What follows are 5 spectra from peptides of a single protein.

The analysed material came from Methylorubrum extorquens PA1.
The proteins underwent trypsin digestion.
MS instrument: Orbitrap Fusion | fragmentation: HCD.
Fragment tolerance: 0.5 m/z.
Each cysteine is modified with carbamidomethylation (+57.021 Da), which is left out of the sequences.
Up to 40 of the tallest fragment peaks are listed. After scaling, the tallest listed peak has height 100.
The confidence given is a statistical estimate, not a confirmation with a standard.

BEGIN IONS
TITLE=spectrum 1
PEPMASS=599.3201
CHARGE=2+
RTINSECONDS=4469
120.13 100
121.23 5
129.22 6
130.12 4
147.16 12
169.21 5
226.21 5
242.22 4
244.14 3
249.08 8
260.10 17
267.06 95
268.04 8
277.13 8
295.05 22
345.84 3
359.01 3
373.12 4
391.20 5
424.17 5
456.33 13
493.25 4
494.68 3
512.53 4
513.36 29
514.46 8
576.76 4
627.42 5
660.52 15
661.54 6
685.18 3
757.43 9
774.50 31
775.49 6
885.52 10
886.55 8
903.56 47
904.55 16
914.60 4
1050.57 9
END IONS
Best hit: FFENFGPVLK
How sure: 99%
Fragment assignments: y1 (147.16), y2 (260.10), y4 (456.33), y5 (513.36), y6 (660.52), y7 (774.50), y8 (903.56), y9 (1050.57), b2 (295.05), b3 (424.17), b5 (685.18), y1-H2O (129.22), y2-H2O (242.22), y7-NH3 (757.43), y8-H2O (885.52), b2-H2O (277.13), a2 (267.06), y5 isotope (514.46), y6 isotope (661.54), y7 isotope (775.49), y8 isotope (904.55)

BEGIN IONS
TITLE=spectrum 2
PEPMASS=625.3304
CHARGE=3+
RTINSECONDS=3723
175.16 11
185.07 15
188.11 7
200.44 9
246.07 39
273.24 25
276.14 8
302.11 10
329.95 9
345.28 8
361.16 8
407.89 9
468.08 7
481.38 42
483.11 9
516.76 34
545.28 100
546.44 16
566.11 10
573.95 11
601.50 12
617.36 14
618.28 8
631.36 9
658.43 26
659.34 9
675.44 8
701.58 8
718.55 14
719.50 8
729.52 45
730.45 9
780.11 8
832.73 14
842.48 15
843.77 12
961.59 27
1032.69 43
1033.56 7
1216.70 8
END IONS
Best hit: RFEALTNEALALPSDAR
How sure: 99%
Fragment assignments: y1 (175.16), y2 (246.07), y3 (361.16), y5 (545.28), y5++ (273.24), y6 (658.43), y6++ (329.95), y7 (729.52), y8 (842.48), b5 (617.36), b6 (718.55), b7 (832.73), b8 (961.59), b8++ (481.38), b9 (1032.69), b9++ (516.76), b11 (1216.70), b6-NH3 (701.58), a2 (276.14), y5 isotope (546.44), b5 isotope (618.28), y6 isotope (659.34), b6 isotope (719.50), y7 isotope (730.45), b9 isotope (1033.56)

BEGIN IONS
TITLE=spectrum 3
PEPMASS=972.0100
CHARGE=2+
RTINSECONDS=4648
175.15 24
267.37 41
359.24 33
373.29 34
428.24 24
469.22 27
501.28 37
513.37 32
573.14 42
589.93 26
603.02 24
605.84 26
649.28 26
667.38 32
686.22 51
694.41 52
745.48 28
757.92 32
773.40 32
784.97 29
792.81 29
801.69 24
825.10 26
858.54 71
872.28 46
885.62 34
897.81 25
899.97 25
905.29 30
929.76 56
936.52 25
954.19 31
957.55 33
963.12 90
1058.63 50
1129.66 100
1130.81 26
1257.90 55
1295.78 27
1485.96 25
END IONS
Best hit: AEAGEDLKAEAGTLLDLAR
How sure: 99%
Fragment assignments: y1 (175.15), y3 (359.24), y7 (801.69), y8 (858.54), y9 (929.76), y10 (1058.63), y11 (1129.66), y12 (1257.90), y14 (1485.96), y17++ (872.28), y18++ (936.52), b6 (573.14), b9 (885.62), b16++ (792.81), b7 or y13++ (686.22), precursor-H2O++ (963.12), y11 isotope (1130.81)

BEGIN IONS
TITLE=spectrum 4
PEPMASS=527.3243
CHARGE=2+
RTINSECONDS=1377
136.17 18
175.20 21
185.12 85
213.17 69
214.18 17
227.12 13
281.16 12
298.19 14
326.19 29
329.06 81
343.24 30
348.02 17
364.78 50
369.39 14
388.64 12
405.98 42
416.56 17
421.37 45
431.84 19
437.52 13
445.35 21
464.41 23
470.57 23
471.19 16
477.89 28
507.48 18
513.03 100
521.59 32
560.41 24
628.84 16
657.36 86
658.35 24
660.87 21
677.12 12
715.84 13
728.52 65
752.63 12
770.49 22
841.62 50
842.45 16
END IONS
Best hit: VLIAPDKAAR
How sure: 99%
Fragment assignments: y1 (175.20), y4 (445.35), y5 (560.41), y6 (657.36), y6++ (329.06), y7 (728.52), y7++ (364.78), y8 (841.62), y8++ (421.37), y9++ (477.89), b2 (213.17), b3 (326.19), a2 (185.12), a3 (298.19), a4 or b7++ (369.39), y6 isotope (658.35), y8 isotope (842.45)

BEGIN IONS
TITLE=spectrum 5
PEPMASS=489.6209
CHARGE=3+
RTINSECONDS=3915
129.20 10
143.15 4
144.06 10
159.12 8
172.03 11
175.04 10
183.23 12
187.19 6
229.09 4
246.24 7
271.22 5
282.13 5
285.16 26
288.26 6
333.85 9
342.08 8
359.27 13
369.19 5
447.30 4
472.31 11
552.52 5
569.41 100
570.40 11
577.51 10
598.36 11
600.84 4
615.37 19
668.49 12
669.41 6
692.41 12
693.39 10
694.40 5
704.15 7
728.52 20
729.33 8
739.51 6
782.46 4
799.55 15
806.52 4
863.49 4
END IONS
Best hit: KWADNIAVPIAIR
How sure: 99%
Fragment assignments: y1 (175.04), y2 (288.26), y3 (359.27), y4 (472.31), y5 (569.41), y5++ (285.16), y6 (668.49), y7 (739.51), b5 (615.37), b6 (728.52), b7 (799.55), y2-NH3 (271.22), b3-NH3 (369.19), b5-NH3 (598.36), b7-NH3 (782.46), immonium W (159.12), y5 isotope (570.40), y6 isotope (669.41), b6 isotope (729.33)

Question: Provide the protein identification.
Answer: Chaperone protein HtpG (htpG, A9W1H7).

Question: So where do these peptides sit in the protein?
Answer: RFEALTNEALALPSDAR (48-64), VLIAPDKAAR (65-74), KWADNIAVPIAIR (202-214), FFENFGPVLK (371-380), AEAGEDLKAEAGTLLDLAR (576-594).

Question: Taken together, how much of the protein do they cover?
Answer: 69 out of 626 residues (11%).